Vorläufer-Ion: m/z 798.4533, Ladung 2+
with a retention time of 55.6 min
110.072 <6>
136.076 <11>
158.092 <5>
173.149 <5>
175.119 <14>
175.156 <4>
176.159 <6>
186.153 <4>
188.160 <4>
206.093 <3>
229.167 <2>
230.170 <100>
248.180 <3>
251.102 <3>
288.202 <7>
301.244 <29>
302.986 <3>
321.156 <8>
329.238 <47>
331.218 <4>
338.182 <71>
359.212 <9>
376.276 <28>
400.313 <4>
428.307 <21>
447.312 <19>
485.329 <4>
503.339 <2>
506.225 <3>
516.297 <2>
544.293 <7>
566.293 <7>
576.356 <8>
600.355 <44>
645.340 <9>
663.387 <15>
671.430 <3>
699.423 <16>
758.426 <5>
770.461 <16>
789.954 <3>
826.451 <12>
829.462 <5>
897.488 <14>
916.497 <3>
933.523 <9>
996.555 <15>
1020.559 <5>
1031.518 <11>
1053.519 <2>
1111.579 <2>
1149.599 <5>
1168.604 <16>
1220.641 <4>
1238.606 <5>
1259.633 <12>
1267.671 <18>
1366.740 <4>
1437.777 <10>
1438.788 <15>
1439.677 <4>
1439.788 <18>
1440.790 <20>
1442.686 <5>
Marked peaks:
376.276  y1 +K[TMT6plex]
447.312  y2 +A
576.356  y3 +E
663.387  y4 +S
826.451  y5 +Y
897.488  y6 +A
996.555  y7 +V
1111.579  y8 +D
1168.604  y9 +G
1267.671  y10 +V
329.238  b1 +[TMT6plex]-V
428.307  b2 +V
485.329  b3 +G
600.355  b4 +D
699.423  b5 +V
770.461  b6 +A
933.523  b7 +Y
1020.559  b8 +S
1149.599  b9 +E
1220.641  b10 +A
301.244  a1
400.313  a2
671.430  a5
251.102  internal YS
136.076  Y immonium
230.170  whole tag
Leading candidate: [TMT6plex]-VVGDVAYSEAK[TMT6plex]
Confidence: 0.99
PTMs: a TMT 6/10/11-plex tag on the N-terminus and a TMT 6/10/11-plex tag on K11 | Formula: C66[13C]8H120N14[15N]2O22 | Precursor mass error: -3.2 ppm | Intensity explained: 60% | Backbone bonds with an ion: 10 of 10 | Taxon: Equus caballus | Precursor neutral mass: 1594.892 Da | Order not shown by the fragments: none

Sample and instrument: The biological material was derived from Equus caballus. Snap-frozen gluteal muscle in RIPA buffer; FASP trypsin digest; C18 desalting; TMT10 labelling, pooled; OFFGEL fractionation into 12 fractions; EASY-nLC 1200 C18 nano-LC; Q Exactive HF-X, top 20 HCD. Experimental condition: strain: Warmblood; material: gluteus medius muscle; mixed groups: myofibrillar myopathy and control horses in one TMT10 set; extract: RIPA buffer protein extract, tryptic peptides. The protease used was trypsin.